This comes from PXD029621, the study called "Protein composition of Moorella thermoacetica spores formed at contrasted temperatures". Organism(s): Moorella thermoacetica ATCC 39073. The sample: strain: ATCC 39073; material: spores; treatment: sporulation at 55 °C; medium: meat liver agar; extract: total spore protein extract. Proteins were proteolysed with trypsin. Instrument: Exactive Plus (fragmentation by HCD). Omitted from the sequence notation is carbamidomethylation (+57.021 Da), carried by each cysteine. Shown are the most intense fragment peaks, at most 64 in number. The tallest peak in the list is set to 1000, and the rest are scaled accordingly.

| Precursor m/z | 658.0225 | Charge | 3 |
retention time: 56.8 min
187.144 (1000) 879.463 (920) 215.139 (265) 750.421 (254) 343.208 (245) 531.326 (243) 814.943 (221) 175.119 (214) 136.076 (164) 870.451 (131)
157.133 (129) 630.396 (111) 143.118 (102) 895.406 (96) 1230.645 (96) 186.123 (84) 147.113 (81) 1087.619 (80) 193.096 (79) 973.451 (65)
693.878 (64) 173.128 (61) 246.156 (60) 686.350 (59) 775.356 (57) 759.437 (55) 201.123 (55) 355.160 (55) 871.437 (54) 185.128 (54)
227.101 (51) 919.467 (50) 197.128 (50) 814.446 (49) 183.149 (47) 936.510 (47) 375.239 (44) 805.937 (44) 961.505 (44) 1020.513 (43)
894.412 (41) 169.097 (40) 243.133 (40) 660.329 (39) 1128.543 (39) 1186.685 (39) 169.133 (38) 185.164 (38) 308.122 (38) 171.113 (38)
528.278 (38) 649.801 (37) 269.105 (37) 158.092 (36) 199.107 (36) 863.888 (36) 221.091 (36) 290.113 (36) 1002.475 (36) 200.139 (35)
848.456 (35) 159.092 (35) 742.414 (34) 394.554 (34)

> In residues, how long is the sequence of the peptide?
A total of 17 residues.

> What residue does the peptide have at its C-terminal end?
That is arginine (R).

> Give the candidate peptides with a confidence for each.
TLEEIRPITCEVGVLSR - 0.99

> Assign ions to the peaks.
{"y_1-NH3": 158.092, "int LS-CO": 173.128, "y_1": 175.119, "a_2": 187.144, "b_2-H2O": 197.128, "int LS": 201.123, "b_2": 215.139, "int LE": 243.133, "y_3": 375.239, "int EEIR": 528.278, "y_5": 531.326, "y_6": 630.396, "y_12(2+)": 693.878, "b_6": 742.414, "y_13(2+)": 750.421, "y_7": 759.437, "y_14-H2O(2+)": 805.937, "y_14(2+)": 814.943, "y_15-H2O(2+)": 870.451, "y_15(2+)": 879.463, "y_8": 919.467, "y_9": 1020.513, "y_11": 1230.645}

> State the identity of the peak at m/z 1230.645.
The m/z 1230.645 peak is y_11, meaning the last 11 residues (PITCEVGVLSR), charge 1+.

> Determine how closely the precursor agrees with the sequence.
The expected m/z is 658.0226, making the error -0.1 ppm.

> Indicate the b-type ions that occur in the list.
b2 and b6.